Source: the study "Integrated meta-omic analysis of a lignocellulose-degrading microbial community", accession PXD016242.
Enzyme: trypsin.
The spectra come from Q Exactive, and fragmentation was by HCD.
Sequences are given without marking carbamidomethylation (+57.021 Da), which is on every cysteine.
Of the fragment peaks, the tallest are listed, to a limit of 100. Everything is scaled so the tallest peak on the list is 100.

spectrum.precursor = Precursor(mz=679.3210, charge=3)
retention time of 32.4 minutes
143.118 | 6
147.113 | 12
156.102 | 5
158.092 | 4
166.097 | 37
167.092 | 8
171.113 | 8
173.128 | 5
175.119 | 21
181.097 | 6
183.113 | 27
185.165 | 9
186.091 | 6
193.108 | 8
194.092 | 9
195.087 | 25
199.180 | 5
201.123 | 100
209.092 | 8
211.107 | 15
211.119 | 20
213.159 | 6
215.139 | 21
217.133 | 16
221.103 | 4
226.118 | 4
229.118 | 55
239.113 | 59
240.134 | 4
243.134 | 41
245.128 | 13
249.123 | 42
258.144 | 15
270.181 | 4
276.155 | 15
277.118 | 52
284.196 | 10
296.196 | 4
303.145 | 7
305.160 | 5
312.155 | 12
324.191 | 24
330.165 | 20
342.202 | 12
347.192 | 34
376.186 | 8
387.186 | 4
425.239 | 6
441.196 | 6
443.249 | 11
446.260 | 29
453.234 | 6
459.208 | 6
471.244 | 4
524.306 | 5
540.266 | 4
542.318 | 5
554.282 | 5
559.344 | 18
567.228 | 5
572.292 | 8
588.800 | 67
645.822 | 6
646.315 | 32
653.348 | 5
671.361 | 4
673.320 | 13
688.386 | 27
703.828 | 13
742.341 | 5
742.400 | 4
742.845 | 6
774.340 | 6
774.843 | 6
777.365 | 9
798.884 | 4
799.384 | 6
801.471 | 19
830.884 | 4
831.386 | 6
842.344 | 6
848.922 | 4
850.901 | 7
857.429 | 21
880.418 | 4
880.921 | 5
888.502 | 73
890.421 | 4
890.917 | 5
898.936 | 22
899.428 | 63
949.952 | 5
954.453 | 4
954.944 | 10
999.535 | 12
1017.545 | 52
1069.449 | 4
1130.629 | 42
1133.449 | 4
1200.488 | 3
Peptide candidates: {"FEVLGLLMHCM[Oxidation]HFEEK": "90%"}
Mods: oxidation on M11; Theoretical neutral mass: 2034.9366 Da; Precursor mass error: +2.3 ppm; Intensity explained: 15%; Protein match: Biotin and thiamin synthesis associated (Cthe_0654, A3DD60); Residues: 240-255; Order taken from the database: F1-E2, G5-M8, H9-H12, F13-E14
Explained peaks:
277.12 → b2
249.12 → a2
258.14 → y2-H2O
276.16 → y2
673.32 → prec-H2O^3
147.11 → y1
376.19 → b3
774.84 → y12^2+i
831.39 → y13^2+i
742.85 → b12^2
774.34 → y12^2
799.38 → y13-CH4SO^2+i
880.92 → y14^2+i
567.23 → y8^2
742.34 → y12-CH4SO^2
830.88 → y13^2
798.88 → y13-CH4SO^2
1133.45 → y8
1069.45 → y8-CH4SO
387.19 → y3-H2O
880.42 → y14^2
1200.49 → y9-CH4SO
Probably mixed in: EVLESLEIVAEK/2 at m/z 679.87, with b2 229.12, b3 342.20, y3 347.19, y4 446.26, b4 471.24, y5 559.34, b6 671.36, y6 688.39, y7 801.47, y8 888.50, y9 1017.55, y10 1130.63